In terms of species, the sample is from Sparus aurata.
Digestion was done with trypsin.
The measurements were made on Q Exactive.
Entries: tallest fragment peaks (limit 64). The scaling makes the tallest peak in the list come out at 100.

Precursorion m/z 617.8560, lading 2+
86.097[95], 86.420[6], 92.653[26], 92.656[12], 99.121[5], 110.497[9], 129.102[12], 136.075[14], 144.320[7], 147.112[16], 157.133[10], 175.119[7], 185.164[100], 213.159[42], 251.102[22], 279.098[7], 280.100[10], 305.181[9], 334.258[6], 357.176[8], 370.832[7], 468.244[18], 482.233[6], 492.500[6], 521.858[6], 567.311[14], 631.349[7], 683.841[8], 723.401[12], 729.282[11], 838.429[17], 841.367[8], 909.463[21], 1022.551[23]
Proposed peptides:
1. LVLADGVVYASK [0.99]
Modifications: none
Error: +0.5 ppm
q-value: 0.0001
Measured neutral mass: 1233.697 Da
What each peak is:
86.097[95] = immonium L/I, 86.420[6] = none, 92.653[26] = none, 92.656[12] = none, 99.121[5] = none, 110.497[9] = none, 129.102[12] = y1-H2O, 136.075[14] = immonium Y, 144.320[7] = none, 147.112[16] = y1, 157.133[10] = none, 175.119[7] = none, 185.164[100] = a2, 213.159[42] = b2, 251.102[22] = none, 279.098[7] = none, 280.100[10] = none, 305.181[9] = y3, 334.258[6] = none, 357.176[8] = int LADG, 370.832[7] = none, 468.244[18] = y4, 482.233[6] = none, 492.500[6] = none, 521.858[6] = none, 567.311[14] = y5, 631.349[7] = none, 683.841[8] = none, 723.401[12] = y7, 729.282[11] = none, 838.429[17] = y8, 841.367[8] = none, 909.463[21] = y9, 1022.551[23] = y10